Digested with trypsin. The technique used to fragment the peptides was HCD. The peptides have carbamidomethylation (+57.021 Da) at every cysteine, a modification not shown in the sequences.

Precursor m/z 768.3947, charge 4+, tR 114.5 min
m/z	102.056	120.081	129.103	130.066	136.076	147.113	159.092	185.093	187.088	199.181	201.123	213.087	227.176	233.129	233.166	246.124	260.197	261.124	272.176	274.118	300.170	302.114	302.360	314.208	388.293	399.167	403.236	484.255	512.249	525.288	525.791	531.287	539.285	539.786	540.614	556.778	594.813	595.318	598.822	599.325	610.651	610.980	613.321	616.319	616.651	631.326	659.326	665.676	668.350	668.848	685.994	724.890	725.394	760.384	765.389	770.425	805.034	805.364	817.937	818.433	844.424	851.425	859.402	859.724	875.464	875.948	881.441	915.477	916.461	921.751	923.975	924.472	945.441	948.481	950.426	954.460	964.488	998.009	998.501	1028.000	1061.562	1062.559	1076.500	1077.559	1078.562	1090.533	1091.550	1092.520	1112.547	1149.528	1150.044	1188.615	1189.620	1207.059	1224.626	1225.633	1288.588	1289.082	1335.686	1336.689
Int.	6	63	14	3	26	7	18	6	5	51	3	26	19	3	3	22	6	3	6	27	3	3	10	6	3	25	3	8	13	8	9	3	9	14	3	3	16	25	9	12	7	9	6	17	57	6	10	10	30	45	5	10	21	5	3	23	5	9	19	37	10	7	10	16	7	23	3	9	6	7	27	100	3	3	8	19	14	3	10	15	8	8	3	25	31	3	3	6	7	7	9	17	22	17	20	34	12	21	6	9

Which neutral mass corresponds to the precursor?
Applying (m/z − 1.00728) × 4 yields 3069.550 Da.

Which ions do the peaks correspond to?
m/z 102.056: imm E
m/z 120.081: imm F
m/z 129.103: y1-H2O
m/z 136.076: imm Y
m/z 147.113: y1
m/z 159.092: imm W
m/z 233.129: a2
m/z 260.197: y2
m/z 261.124: b2
m/z 388.293: y3
m/z 399.167: PDW internal
m/z 512.249: PDWI internal
m/z 539.285: b9^2
m/z 594.813: y10^2
m/z 616.319: y15^3
m/z 668.350: y11^2
m/z 668.848: y11^2 13C
m/z 724.890: y12^2
m/z 817.937: y13^2
m/z 818.433: y13^2 13C
m/z 923.975: y15^2
m/z 964.488: b8
m/z 1077.559: b9
m/z 1078.562: b9 13C
m/z 1091.550: y9
m/z 1188.615: y10
m/z 1189.620: y10 13C
m/z 1224.626: b10
m/z 1335.686: y11
m/z 1336.689: y11 13C

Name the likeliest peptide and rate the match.
YPGIKFEELFPDWIFPSESERDKIK
Conf.: high